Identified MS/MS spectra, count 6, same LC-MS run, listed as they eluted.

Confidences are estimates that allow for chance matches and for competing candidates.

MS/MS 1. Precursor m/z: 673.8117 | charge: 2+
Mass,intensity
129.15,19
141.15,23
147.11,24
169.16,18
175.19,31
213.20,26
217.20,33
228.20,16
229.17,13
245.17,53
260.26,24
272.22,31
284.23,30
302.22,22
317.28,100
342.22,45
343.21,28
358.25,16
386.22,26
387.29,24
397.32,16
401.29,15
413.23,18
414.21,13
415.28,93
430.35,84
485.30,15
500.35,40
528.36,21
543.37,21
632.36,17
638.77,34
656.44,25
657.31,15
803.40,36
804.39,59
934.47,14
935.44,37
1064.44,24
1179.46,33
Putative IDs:
* APDEMGNFVNPR | 99%
Mods: none; Bonds covered: 10 of 11; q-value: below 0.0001; Protein match: Putative DNA-directed RNA polymerase beta subunit 1 (SPN3US_0023, G5DEB6); Protein positions: 112-123; Species: Salmonella phage
Assignments:
mz,ion
175.19,y1
272.22,y2
386.22,y3
485.30,y4
632.36,y5
803.40,y7
934.47,y8
638.77,y11++
169.16,b2
284.23,b3
413.23,b4
141.15,a2

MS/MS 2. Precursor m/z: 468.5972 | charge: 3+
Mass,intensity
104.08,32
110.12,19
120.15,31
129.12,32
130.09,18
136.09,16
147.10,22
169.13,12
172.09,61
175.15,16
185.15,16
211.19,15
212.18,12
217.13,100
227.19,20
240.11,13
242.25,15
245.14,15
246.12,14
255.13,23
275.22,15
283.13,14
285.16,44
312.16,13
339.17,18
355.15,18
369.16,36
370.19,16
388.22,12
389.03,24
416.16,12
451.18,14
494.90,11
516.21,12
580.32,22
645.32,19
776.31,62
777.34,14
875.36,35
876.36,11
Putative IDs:
* MIGNLVMEQLKK | 99%
Mods: none; Bonds covered: 9 of 11; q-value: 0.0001
Assignments:
mz,ion
147.10,y1
275.22,y2
388.22,y3
516.21,y4
645.32,y5
776.31,y6
389.03,y6++
875.36,y7
494.90,y8++
580.32,y10++
245.14,b2
416.16,b4
129.12,y1-H2O
217.13,a2
104.08,imm M
777.34,y6 iso1
876.36,y7 iso1

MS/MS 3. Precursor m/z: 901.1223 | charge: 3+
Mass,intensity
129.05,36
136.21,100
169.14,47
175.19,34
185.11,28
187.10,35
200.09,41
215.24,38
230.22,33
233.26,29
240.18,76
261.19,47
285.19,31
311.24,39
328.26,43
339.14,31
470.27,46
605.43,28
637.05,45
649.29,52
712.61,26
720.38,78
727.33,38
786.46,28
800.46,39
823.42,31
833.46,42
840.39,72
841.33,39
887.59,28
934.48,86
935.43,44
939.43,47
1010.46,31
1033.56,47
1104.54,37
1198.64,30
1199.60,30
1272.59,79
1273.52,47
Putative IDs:
* FHANEAGIVAQAGYPAAVTIATNMAGR | 99%
Mods: none; Bonds covered: 13 of 26; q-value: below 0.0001
Assignments:
mz,ion
175.19,y1
649.29,y6
720.38,y7
833.46,y8
934.48,y9
1033.56,y10
1104.54,y11
1272.59,y13
637.05,y13++
727.33,b7
840.39,b8
939.43,b9
1010.46,b10
605.43,b12++
328.26,a3
285.19,b2 or y3-H2O
470.27,b4 or b9++
136.21,imm Y
841.33,b8 iso1
935.43,y9 iso1
1273.52,y13 iso1

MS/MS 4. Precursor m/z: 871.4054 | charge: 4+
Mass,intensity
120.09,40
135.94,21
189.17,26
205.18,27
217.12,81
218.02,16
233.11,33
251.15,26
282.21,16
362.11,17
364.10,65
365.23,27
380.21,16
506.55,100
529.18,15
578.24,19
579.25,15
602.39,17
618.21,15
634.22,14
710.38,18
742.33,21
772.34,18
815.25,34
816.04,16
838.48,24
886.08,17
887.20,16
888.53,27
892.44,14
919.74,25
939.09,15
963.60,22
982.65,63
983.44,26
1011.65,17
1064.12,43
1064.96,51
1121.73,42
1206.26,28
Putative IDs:
* SEFMTMTSGTGLLYSTFSHYDDIRPGEVGQR | 90%
Mods: none; Bonds covered: 12 of 30; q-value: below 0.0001
Assignments:
mz,ion
742.33,y7
1011.65,y9
506.55,y9++
815.25,y14++
888.53,y15++
939.09,y16++
982.65,y17++
1064.12,y18++
886.08,y24+++
919.74,y25+++
217.12,b2
364.10,b3
1121.73,b20++
578.24,b5-H2O
189.17,a2
120.09,imm F
135.94,imm Y

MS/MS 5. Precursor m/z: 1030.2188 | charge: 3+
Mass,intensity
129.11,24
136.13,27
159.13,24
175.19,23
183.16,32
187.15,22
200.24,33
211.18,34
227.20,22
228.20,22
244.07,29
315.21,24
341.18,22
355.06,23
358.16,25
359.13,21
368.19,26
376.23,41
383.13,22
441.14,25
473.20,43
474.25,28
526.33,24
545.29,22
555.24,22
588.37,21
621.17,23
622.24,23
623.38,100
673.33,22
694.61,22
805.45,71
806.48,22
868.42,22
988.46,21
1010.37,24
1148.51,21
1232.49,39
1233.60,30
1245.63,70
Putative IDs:
* ASVGAPPDILGPLGQNWGLPPMDPHIIVAR | 90%
Mods: none; Bonds covered: 6 of 29; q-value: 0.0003
Assignments:
mz,ion
175.19,y1
355.06,y6++
805.45,y7
526.33,y9++
1148.51,y10
315.21,b4
228.20,y2-H2O
368.19,b5-H2O
358.16,a5
623.38,y11++ or b14++
1245.63,y11 or b14
806.48,y7 iso1

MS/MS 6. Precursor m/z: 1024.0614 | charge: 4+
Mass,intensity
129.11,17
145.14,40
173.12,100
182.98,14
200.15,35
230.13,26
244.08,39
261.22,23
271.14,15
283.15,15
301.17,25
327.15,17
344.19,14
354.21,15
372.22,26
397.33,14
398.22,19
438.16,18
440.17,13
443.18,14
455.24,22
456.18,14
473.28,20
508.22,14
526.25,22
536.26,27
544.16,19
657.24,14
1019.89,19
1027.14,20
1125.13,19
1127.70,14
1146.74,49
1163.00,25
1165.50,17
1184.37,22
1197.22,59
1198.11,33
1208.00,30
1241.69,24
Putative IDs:
* TAAQTALGSDVEIDVTKPANVILTSLRPLILEQVGNM(+15.99)AK | 90%
Mods: oxidation on M37; Bonds covered: 9 of 38; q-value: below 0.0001; Protein match: Holin (SPN3US_0086, G5DEH9); Protein positions: 34-72; Species: Salmonella phage
Assignments:
mz,ion
536.26,y5
1197.22,y22++
1027.14,y28+++
1146.74,y32+++
1184.37,y33+++
1208.00,y34+++
1241.69,y35+++
173.12,b2
244.08,b3
372.22,b4
473.28,b5
544.16,b6
657.24,b7
508.22,b11++
129.11,y1-H2O
200.15,y2-H2O
354.21,b4-H2O
455.24,b5-H2O
526.25,b6-H2O
145.14,a2
344.19,a4
1019.89,prec-H2O++++

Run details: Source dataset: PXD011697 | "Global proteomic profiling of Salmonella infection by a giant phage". The sample is from Salmonella phage SPN3US. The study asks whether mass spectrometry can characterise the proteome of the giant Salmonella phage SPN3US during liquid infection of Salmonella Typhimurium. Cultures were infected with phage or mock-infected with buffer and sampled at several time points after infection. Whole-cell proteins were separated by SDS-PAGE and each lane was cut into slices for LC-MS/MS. Sample details: material: cells; medium: M9CA medium with glucose. The protease used was trypsin. The spectra were recorded on Orbitrap Fusion Lumos. Fragment masses are of low resolution, good to about 0.5 m/z.